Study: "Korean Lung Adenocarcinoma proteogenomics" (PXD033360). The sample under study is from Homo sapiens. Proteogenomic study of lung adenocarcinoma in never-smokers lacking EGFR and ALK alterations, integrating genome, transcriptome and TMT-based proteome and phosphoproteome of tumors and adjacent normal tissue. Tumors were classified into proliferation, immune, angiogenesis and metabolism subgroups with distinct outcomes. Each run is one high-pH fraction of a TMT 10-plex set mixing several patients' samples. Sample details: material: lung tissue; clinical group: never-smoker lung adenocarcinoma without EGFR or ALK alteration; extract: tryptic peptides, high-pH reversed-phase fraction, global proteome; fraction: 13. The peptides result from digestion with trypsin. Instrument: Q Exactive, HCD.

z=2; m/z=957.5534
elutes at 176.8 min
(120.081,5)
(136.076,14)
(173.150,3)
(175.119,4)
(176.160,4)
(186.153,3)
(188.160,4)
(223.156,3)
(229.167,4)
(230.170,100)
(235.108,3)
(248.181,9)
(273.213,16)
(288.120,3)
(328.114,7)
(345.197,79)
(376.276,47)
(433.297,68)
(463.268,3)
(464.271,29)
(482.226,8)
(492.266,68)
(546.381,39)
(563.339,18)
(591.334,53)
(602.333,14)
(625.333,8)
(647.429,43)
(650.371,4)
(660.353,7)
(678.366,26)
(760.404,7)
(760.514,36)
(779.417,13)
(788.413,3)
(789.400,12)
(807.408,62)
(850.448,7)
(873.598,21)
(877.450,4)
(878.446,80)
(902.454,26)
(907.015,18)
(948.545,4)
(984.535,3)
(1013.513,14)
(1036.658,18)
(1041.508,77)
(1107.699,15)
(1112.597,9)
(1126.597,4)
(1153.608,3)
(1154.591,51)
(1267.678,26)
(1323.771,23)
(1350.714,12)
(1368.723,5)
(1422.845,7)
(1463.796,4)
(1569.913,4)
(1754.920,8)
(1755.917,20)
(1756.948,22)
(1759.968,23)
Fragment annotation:
376.276  y_1
433.297  y_2
546.381  y_3
647.429  y_4
760.514  y_5
873.598  y_6
1036.658  y_7
1107.699  y_8
1323.771  y_10
1422.845  y_11
1569.913  y_12
345.197  b_1
492.266  b_2
591.334  b_3
678.366  b_4
807.408  b_5
878.446  b_6
1041.508  b_7
1154.591  b_8
1267.678  b_9
1368.723  b_10
660.353  b_4-H2O
789.400  b_5-H2O
1350.714  b_10-H2O
1463.796  b_11-H2O
464.271  a_2
563.339  a_3
650.371  a_4
779.417  a_5
850.448  a_6
1013.513  a_7
1126.597  a_8
948.545  prec-H2O^2
235.108  internal-AY
288.120  internal-SEA
120.081  F immonium
136.076  Y immonium
230.170  cleaved tag
Plausible peptides: {"(+229.16)-DFVSEAYLITLGK(+229.16)": "60%", "(+229.16)-DFVSEAYLLTLGK(+229.16)": "40%"}